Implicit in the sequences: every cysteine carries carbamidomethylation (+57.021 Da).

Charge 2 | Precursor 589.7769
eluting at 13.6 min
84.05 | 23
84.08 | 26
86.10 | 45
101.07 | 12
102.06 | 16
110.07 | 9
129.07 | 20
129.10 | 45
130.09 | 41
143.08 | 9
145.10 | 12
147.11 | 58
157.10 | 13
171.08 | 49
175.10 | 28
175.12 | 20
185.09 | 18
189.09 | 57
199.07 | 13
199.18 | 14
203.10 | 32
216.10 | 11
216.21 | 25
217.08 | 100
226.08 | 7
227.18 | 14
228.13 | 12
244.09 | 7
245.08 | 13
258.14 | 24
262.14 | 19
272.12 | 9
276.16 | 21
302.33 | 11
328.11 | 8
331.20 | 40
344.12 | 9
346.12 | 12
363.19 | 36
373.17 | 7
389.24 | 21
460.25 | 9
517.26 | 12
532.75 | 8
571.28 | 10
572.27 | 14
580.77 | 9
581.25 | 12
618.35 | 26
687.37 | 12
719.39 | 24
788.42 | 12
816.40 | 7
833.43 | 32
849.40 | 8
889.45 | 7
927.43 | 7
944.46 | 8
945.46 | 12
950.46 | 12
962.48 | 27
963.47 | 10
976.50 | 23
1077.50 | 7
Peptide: TDENTTQIEK - 90%
Modified residues: none | Protein match: LSU ribosomal protein L23P (QR46_3221, A0A132NRZ2) | Organism: Giardia duodenalis | Measured neutral mass: 1177.539 Da
Interpreted peaks: b2 (217.08), y1 (147.11), a2 (189.09), y1-H2O (129.10), L/I immonium (86.10), y1-NH3 (130.09), int. TT (203.10), y7 (833.43), y8 (962.48), K-NH3 immonium (84.08), y5 (618.35), y6 (719.39), y2-H2O (258.14), E-H2O immonium (84.05), y2 (276.16), y3 (389.24), int. TT-H2O (185.09), E immonium (102.06), int. DE (245.08), b2-H2O (199.07), Q immonium (101.07), y8-NH3 (945.46), b3 (346.12), int. NT (216.10), parent-H2O²⁺ (580.77), b3-H2O (328.11), y8-H2O (944.46), int. EN-H2O (226.08), y7-NH3 (816.40), y9 (1077.50), int. EN (244.09)

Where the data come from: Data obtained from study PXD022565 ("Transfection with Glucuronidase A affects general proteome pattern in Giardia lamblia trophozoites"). The sample derives from Giardia duodenalis assemblage B. Sample conditions: strain: WBC6; material: trophozoites; genotype: wild type (untransfected); medium: modified TYI-S-33. The digest was prepared with trypsin. Which instrument and fragmentation? Q Exactive HF and HCD.